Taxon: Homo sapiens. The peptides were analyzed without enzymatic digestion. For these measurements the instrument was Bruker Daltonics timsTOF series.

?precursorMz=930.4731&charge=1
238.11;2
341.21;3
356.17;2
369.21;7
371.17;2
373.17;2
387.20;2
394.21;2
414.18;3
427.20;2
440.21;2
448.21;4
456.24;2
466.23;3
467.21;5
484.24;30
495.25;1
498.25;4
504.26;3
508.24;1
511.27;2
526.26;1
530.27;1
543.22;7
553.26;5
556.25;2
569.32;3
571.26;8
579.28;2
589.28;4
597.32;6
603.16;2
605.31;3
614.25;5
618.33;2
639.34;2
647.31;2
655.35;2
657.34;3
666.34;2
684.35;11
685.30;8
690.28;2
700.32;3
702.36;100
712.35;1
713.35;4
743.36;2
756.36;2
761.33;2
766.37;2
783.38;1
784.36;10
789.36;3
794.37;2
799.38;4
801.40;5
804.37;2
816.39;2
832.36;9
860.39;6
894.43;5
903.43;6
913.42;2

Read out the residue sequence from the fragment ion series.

The 1+ precursor at m/z 930.4731 corresponds to a neutral mass of 929.466 Da.

y series read C-terminus first; origin at water plus a proton (19.018):
y(n) 504.26: +485.24 = a gap (residues unknown)
y(n) 605.31: +101.05 = T
y(n) 702.36: +97.05 = P
From the final y ion to the whole peptide (MH+): 228.11 = a gap that may be D + L/I, or E + V, or M + P (this step gives no order)

The b series goes from the N-terminus, and its starting value is a proton (1.007):
b(n) 484.24: +483.23 = a gap (residues unknown)
b(n) 597.32: +113.08 = L/I
b(n) 712.35: +115.03 = D
b(n) 799.38: +87.03 = S
Mass difference, last b ion to MH+ minus H2O: 113.08 = L/I

Between the cleavages of b 484.24 and y 504.26, by the precursor mass: 57.02 = G

Result: [228.11]PTGLDSL, incomplete where a mass is shown. Read L as L or I.

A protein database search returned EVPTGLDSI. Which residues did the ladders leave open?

228.11 Da is EV, whose residues add up to 228.111.
Calculated mass 929.471 Da; observed 929.466 Da.

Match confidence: 99%
Peak identities:
- y5+, 504.26
- y6+, 605.31
- y7+, 702.36
- b5+, 484.24
- b6+, 597.32
- b7+, 712.35
- b8+, 799.38
- y7-H2O+, 684.35
- b5-H2O+, 466.23
- a5+, 456.24
- a6+, 569.32
- internal PTGL, 369.21
- internal GLDS, 373.17
- internal PTGLDS, 571.26